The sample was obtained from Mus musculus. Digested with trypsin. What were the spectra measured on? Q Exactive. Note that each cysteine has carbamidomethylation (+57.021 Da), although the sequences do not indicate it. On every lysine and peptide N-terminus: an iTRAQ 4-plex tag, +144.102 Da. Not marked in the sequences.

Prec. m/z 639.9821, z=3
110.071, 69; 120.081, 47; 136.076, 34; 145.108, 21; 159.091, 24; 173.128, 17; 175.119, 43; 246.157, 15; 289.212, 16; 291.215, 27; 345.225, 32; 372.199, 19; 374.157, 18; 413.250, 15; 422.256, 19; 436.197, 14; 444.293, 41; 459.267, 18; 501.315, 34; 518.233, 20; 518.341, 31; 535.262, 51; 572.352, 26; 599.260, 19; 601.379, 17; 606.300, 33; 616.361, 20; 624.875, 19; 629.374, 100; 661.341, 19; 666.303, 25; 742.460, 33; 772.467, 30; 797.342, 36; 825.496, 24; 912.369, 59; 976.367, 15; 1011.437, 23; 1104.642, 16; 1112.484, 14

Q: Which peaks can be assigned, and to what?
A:
136.08: immonium Y
145.11: whole tag
175.12: y(1)
246.16: b(1)
345.23: b(2)
372.20: y(4)-CH4SO
436.20: y(4)
444.29: b(3)
501.32: b(4)
535.26: y(5)-CH4SO
599.26: y(5)
601.38: a(5)
629.37: b(5)
666.30: y(6)-CH4SO
742.46: b(6)
797.34: y(7)-CH4SO
825.50: b(7)-H2O
912.37: y(8)-CH4SO
976.37: y(8)
1011.44: y(9)-CH4SO
1112.48: y(10)-CH4SO

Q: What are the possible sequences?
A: {"TVVGQITVDMMYGGM[Oxidation]R": 0.98}

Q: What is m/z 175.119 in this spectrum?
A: The ion y(1) accounts for m/z 175.119: the last residue (R), charge 1+.

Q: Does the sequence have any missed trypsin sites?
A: No, none.

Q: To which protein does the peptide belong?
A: Citrate synthase, mitochondrial (Cs, Q9CZU6), residues 58 to 73 (not unique: other genes encoding it, 1).